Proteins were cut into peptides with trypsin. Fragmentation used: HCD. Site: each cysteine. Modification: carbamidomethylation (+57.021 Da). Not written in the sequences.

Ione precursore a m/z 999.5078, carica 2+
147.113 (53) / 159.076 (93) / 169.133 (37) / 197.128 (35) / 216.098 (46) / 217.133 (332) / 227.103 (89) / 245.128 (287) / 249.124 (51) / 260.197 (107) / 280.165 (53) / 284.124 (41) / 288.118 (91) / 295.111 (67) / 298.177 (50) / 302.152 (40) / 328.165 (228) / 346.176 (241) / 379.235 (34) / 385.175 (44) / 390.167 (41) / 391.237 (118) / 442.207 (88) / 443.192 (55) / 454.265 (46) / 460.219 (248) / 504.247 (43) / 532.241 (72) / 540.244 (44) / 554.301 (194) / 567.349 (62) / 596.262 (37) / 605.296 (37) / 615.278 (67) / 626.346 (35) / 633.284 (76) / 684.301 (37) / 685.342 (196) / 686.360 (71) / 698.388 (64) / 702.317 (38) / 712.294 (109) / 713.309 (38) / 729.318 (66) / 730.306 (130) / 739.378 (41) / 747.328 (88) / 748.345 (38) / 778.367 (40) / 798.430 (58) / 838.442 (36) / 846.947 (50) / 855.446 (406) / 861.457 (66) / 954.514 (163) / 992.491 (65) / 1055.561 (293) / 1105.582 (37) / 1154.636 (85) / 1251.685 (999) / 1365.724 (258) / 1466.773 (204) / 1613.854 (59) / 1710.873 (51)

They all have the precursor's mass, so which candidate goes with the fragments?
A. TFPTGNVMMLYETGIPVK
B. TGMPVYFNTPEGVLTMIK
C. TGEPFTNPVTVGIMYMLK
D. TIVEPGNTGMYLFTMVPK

C

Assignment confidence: 99%
Marked peaks: 147.113 (y1) | 159.076 (b2) | 169.133 (int. PV-28) | 197.128 (int. PV) | 216.098 (int. TN) | 217.133 (int. PF-28) | 227.103 (int. EP) | 245.128 (int. PF) | 249.124 (int. FT) | 260.197 (y2) | 280.165 (int. PVT-18) | 284.124 (int. GEP) | 288.118 (b3) | 295.111 (int. MY) | 298.177 (int. PVT) | 302.152 (int. GIM) | 328.165 (int. PFT-18) | 346.176 (int. PFT) | 385.175 (b4) | 391.237 (y3) | 454.265 (int. PVTVG) | 460.219 (int. PFTN) | 504.247 (a5) | 532.241 (b5) | 554.301 (y4) | 567.349 (int. PVTVGI) | 605.296 (a6) | 615.278 (b6-18) | 626.346 (y11(2+)) | 633.284 (b6) | 685.342 (y5) | 729.318 (b7-18) | 730.306 (b7-17) | 747.328 (b7) | 798.430 (y6) | 846.947 (y15-18(2+)) | 855.446 (y7) | 954.514 (y8) | 1055.561 (y9) | 1154.636 (y10) | 1251.685 (y11) | 1365.724 (y12) | 1466.773 (y13) | 1613.854 (y14)